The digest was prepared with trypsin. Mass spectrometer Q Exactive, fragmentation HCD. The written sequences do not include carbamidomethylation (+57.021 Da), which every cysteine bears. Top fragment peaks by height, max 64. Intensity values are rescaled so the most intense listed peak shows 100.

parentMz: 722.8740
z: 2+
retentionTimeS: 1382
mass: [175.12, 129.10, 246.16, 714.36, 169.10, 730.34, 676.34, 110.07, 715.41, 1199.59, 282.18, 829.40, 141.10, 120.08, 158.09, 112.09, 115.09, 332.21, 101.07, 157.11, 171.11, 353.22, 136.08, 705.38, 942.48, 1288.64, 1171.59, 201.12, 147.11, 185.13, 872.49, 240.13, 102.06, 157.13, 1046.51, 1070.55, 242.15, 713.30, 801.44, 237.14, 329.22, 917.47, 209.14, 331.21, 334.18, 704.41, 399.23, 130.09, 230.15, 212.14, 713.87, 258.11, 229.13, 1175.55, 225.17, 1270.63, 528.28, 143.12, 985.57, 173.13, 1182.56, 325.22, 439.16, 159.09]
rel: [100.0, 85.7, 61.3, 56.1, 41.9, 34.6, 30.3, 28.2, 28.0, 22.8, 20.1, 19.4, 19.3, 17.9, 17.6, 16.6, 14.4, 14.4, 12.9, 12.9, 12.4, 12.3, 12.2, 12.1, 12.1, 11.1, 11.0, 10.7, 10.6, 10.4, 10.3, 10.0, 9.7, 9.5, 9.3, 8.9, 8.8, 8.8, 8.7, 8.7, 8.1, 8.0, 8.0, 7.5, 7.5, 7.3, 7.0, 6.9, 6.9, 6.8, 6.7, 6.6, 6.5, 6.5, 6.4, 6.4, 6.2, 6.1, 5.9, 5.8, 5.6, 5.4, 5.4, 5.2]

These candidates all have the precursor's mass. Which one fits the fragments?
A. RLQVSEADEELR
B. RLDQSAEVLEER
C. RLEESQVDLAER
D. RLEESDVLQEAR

D: RLEESDVLQEAR. Number of matched b and y ions: 4 for A, 4 for B, 9 for C and 15 for D.

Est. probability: 0.99
Annotated peaks: y(1) (175.12), y(2) (246.16), y(6) (715.41), y(8) (917.47), y(9) (1046.51), y(10) (1175.55), y(11) (1288.64), b(3) (399.23), b(4) (528.28), b(6) (730.34), b(7) (829.40), b(8) (942.48), b(9) (1070.55), b(10) (1199.59), b(11) (1270.63), y(1)-H2O (157.11), y(1)-NH3 (158.09), y(2)-NH3 (229.13), b(10)-NH3 (1182.56), a(10) (1171.59), precursor-H2O²⁺ (713.87), precursor-NH3²⁺ (714.36), internal-LQ (242.15), internal-QE (258.11), imm. Q (101.07), imm. E (102.06), imm. R-NH3 (112.09)